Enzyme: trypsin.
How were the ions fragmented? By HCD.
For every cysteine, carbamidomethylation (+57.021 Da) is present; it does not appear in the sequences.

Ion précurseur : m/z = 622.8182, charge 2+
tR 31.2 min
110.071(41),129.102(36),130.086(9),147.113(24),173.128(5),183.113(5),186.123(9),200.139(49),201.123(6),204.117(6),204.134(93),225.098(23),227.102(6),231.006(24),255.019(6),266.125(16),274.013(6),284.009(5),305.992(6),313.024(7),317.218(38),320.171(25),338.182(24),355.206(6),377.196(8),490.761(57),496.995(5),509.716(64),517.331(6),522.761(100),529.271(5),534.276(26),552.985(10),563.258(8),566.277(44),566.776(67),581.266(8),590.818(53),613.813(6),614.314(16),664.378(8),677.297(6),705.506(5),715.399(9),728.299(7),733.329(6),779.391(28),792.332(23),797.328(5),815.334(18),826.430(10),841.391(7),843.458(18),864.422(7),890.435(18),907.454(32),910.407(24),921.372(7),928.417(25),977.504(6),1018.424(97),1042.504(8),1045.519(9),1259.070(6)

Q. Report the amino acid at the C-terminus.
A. It is lysine (K).

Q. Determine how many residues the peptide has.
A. It has 11 residues.

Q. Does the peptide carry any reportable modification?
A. Yes, this peptide carries oxidation on M6.

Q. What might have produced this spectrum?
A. ISHQDM[+15.9949]SLLGK
Assignment confidence: 0.99
Lower-ranked matches: -

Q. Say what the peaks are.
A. y1 147.113, y2 204.134, y3 317.218, y5 517.331, y7 779.391, y8 907.454, y9^2 522.761, y10^2 566.277, b2 201.123, b3 338.182, b5 581.266, b6 728.299, b7 815.334, b8 928.417, y1-H2O 129.102, y1-NH3 130.086, y2-H2O 186.123, y7-CH4SO 715.399, y8-CH4SO 843.458, y8-NH3 890.435, y9-CH4SO^2 490.761, y10-CH4SO^2 534.276, b2-H2O 183.113, b3-H2O 320.171, b5-H2O 563.258, b7-H2O 797.328, b8-CH4SO 864.422, b8-H2O 910.407, b9-CH4SO 977.504, a2 173.128, prec-CH4SO^2 590.818, prec-H2O^2 613.813, internal SH 225.098, internal HQ 266.125, imm H 110.071

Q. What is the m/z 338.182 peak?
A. That's b3 at m/z 338.182, in other words the first 3 residues (ISH), charge 1+.

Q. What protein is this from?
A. Interleukin-20 receptor subunit alpha (IL20RA, Q9UHF4), residues 322 to 332.